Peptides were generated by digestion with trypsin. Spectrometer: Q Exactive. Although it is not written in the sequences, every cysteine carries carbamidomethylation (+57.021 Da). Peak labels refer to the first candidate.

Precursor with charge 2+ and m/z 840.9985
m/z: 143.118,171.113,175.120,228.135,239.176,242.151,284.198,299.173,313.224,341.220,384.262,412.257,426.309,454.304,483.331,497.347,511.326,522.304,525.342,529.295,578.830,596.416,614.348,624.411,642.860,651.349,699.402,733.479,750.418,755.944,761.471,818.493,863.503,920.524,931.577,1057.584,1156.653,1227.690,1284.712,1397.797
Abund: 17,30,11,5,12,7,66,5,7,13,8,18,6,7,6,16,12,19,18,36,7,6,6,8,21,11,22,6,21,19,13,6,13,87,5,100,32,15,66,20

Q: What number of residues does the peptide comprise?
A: Residue count: 16.

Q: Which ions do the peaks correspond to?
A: 175.120 = y1 +R | 522.304 = y4 +SLF | 651.349 = y5 +E | 750.418 = y6 +V | 863.503 = y7 +I | 920.524 = y8 +G | 1057.584 = y9 +H | 529.295 = y9²⁺ | 1156.653 = y10 +V | 578.830 = y10²⁺ | 1227.690 = y11 +A | 614.348 = y11²⁺ | 1284.712 = y12 +G | 642.860 = y12²⁺ | 1397.797 = y13 +L | 699.402 = y13²⁺ | 755.944 = y14²⁺ +L | 171.113 = b2 +GI | 284.198 = b3 +L | 454.304 = b5 +LG | 525.342 = b6 +A | 624.411 = b7 +V | 761.471 = b8 +H | 818.493 = b9 +G | 931.577 = b10 +I | 143.118 = a2 | 426.309 = a5 | 497.347 = a6 | 596.416 = a7 | 733.479 = a8 | 228.135 = internal GAV | 242.151 = internal LGA | 341.220 = internal LGAV

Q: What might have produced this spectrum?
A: GILLGAVHGIVESLFR, 0.99

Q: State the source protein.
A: Ketol-acid reductoisomerase, chloroplastic (At3g58610, Q05758), residues 315 to 330.